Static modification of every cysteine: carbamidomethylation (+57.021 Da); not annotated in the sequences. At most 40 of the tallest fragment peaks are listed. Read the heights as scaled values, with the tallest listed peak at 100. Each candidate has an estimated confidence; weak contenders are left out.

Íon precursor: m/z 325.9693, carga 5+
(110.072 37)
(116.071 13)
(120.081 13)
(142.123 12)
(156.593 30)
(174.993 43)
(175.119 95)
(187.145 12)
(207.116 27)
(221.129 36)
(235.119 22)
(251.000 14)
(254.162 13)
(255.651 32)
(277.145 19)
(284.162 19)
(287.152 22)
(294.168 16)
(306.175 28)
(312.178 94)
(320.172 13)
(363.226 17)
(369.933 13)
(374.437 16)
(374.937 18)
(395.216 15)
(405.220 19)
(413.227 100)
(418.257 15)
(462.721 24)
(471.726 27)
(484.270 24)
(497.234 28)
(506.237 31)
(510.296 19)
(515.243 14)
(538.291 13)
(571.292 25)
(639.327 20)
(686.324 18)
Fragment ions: 175.119 -> y1, 312.178 -> y2, 156.593 -> y2++, 413.227 -> y3, 207.116 -> y3++, 571.292 -> y5, 686.324 -> y6, 506.237 -> y9++, 294.168 -> y2-H2O, 395.216 -> y3-H2O, 277.145 -> y5-H2O++, 497.234 -> y9-H2O++, 187.145 -> a2, 235.119 -> internal-PH, 254.162 -> internal-RP, 538.291 -> internal-FRPH, 110.072 -> H immonium, 120.081 -> F immonium
Possible identities: {"LTFRPHSTDSATHR": "99%"}
Modified residues: none | Molecular formula: C69H108N24O22 | Calculated mass: 1624.8070 Da | Error: +1.9 ppm | Explained intensity: 57% | Bonds covered: 6 of 13 | Protein: RNA polymerase-associated protein LEO1 (LEO1, Q8WVC0) | Location: 489-502

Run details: Species: Homo sapiens. Digestion: trypsin. Fragmentation by HCD.